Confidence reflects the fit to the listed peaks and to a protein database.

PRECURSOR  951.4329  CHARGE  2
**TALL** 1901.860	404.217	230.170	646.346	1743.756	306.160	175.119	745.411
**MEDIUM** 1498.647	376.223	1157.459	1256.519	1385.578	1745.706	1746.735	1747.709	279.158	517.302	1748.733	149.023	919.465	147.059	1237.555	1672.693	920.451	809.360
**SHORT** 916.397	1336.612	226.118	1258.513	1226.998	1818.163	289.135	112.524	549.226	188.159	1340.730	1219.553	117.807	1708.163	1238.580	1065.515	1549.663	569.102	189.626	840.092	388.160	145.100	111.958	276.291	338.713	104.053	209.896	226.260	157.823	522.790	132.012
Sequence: [TMT6plex]-C[Propionamide]IEVC[Propionamide]C[Propionamide]GSVMEMR
Probability: 99%
Calculated mass: 1900.8540 Da | Share of listed intensity explained: 63% | Bonds covered: 10 of 12 | Protein's organism: Mus musculus | Order not shown by the fragments: G7-S8, M10-E11
Fragment assignments:
* 104.053 = immonium M
* 175.119 = y1
* 230.170 = whole tag
* 289.135 = y2-NH3
* 306.160 = y2
* 376.223 = a1
* 404.217 = b1
* 517.302 = b2
* 549.226 = y4-NH3
* 646.346 = b3
* 745.411 = b4
* 809.360 = y7
* 919.465 = b5
* 1157.459 = y9
* 1219.553 = b8-H2O
* 1237.555 = b8
* 1256.519 = y10
* 1336.612 = b9
* 1385.578 = y11
* 1498.647 = y12
* 1901.860 = precursor

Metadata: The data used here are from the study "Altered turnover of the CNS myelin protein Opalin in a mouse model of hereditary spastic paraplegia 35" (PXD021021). Organism of origin: Mus musculus. Conditions of this sample: material: brain myelin; mixed conditions: wild type and FA2H knockout at 6, 13 and 17 months. The protease here was trypsin. Acquisition instrument: LTQ Orbitrap Velos. Processing: isotope clusters collapsed and converted to charge 1; other peaks left as measured.